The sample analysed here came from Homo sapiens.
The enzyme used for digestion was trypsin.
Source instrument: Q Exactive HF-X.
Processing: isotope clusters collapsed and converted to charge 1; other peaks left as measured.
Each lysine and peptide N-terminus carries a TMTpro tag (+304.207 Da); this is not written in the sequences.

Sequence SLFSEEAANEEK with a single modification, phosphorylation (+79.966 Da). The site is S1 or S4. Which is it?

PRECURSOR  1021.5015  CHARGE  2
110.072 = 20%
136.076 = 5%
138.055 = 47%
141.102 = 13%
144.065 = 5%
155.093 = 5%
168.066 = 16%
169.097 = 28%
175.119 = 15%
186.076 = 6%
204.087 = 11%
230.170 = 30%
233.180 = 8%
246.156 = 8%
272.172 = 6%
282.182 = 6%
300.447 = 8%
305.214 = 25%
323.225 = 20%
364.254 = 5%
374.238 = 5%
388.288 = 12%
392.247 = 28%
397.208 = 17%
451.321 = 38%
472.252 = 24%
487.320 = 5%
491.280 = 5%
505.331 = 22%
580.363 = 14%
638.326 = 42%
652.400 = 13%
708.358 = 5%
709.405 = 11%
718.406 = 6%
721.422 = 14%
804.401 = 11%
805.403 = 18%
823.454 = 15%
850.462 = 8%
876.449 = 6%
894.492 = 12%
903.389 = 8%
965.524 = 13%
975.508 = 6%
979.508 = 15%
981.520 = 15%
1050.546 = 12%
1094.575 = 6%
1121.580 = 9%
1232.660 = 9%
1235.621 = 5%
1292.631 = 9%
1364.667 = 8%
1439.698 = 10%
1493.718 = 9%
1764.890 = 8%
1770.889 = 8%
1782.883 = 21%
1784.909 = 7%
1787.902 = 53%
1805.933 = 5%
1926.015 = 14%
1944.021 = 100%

The modification is assigned to S4: SLFS(+79.97)EEAANEEK. For b1 at 392.247, b2 at 505.331 and b3 at 652.400, S4 gives a match and placement on S1 gives none.

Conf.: 0.99
What each peak is: 305.21 is intact tag, 364.25 is a1, 392.25 is b1, 451.32 is y1, 487.32 is b2-H2O, 505.33 is b2, 580.36 is y2, 652.40 is b3, 709.41 is y3, 721.42 is b4-H3PO4, 823.45 is y4, 850.46 is b5-H3PO4, 894.49 is y5, 965.52 is y6, 979.51 is b6-H3PO4, 1050.55 is b7-H3PO4, 1094.58 is y7, 1121.58 is b8-H3PO4, 1235.62 is b9-H3PO4, 1292.63 is y9-H3PO4, 1364.67 is b10-H3PO4, 1439.70 is y10-H3PO4, 1493.72 is b11-H3PO4